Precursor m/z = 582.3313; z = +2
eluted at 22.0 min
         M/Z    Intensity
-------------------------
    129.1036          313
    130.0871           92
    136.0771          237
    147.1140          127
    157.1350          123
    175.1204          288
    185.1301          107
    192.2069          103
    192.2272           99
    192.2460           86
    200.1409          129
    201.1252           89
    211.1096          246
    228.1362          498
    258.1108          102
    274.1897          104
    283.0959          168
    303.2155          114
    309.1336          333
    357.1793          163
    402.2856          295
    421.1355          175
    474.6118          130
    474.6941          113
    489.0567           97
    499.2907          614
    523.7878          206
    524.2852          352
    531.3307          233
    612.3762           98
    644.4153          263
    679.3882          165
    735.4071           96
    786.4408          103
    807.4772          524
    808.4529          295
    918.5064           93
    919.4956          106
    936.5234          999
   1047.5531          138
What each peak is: y1-H2O at 129.1036, y1-NH3 at 130.0871, imm. Y at 136.0771, y1 at 147.1140, a2 at 200.1409, b2-NH3 at 211.1096, b2 at 228.1362, int. QE at 258.1108, y2 at 303.2155, b3 at 357.1793, y3 at 402.2856, y8-H2O++ at 523.7878, y8-NH3++ at 524.2852, y4 at 531.3307, y5 at 644.4153, y6 at 807.4772, y7-H2O at 918.5064, y7-NH3 at 919.4956, y7 at 936.5234, y8-NH3 at 1047.5531
Proposed peptide: VQEYLEVRK (0.99)
Modified residues: none
Error: +11.5 ppm
Matched intensity: 61%
Bonds covered: 7 of 8
Source protein: Protein SLX4IP (SLX4IP, Q5VYV7)
Position in protein: 53-61

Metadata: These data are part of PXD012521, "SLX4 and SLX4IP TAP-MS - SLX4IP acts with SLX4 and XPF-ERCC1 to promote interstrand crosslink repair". The sample analysed here came from Homo sapiens. Experimental condition: strain: HEK293T; material: cells; genotype: stable expression of C-terminal SFB-tagged SLX4IP; treatment: mitomycin C; dose: 100 ng/ml; time: 24 h; extract: tandem affinity purification (streptavidin and S-protein beads). Proteins were digested with trypsin. Instrument: Q Exactive; fragmentation: HCD.